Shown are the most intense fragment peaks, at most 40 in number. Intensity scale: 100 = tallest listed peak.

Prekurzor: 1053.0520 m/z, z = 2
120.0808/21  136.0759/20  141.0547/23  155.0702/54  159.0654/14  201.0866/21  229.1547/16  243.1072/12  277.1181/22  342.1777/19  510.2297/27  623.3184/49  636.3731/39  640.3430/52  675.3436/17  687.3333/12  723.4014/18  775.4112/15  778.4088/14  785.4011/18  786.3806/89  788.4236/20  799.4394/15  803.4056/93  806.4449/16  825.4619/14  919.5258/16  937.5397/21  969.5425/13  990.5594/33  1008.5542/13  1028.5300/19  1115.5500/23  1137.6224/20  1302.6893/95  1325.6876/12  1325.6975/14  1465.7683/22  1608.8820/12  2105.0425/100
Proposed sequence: QNVQGLYPQSPLLSTIAEF
Estimated confidence: 0.90
Mods: none | Elemental formula: C96H149N23O30 | Precursor error: +2.6 ppm | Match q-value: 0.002 | Neutral mass: 2104.089 Da | Peptide ends: one end was not made by the enzyme
Peaks accounted for:
120.0808/21 [imm. F]  136.0759/20 [imm. Y]  141.0547/23 [none]  155.0702/54 [none]  159.0654/14 [none]  201.0866/21 [internal AE]  229.1547/16 [none]  243.1072/12 [b2]  277.1181/22 [y2-18]  342.1777/19 [b3]  510.2297/27 [b5-17]  623.3184/49 [b6-17]  636.3731/39 [internal PQSPLL]  640.3430/52 [b6]  675.3436/17 [none]  687.3333/12 [none]  723.4014/18 [none]  775.4112/15 [a7]  778.4088/14 [none]  785.4011/18 [b7-18]  786.3806/89 [b7-17]  788.4236/20 [none]  799.4394/15 [none]  803.4056/93 [b7]  806.4449/16 [none]  825.4619/14 [none]  919.5258/16 [none]  937.5397/21 [none]  969.5425/13 [none]  990.5594/33 [y9]  1008.5542/13 [none]  1028.5300/19 [b9]  1115.5500/23 [b10]  1137.6224/20 [none]  1302.6893/95 [y12]  1325.6876/12 [b12]  1325.6975/14 [none]  1465.7683/22 [y13]  1608.8820/12 [none]  2105.0425/100 [none]

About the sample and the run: The analysed material came from Homo sapiens. NP-40 lysis of USP20-Flag-overexpressing cells; anti-Flag or IgG immunoprecipitation with Protein A/G beads; tryptic digestion; nanoLC (EASY-nLC 1200, 25 cm C18, 90 min gradient) on an Orbitrap Exploris 480 with DDA HCD; MaxQuant search. Recorded for this sample: material: cell lysate immunoprecipitate; genotype: USP20-Flag overexpression; treatment: anti-Flag (USP20-Flag) pull-down. Digestion protease: trypsin. The measurements were made on Orbitrap Exploris 480. Fragment m/z values are singly charged equivalents where a charge could be assigned, and as recorded otherwise.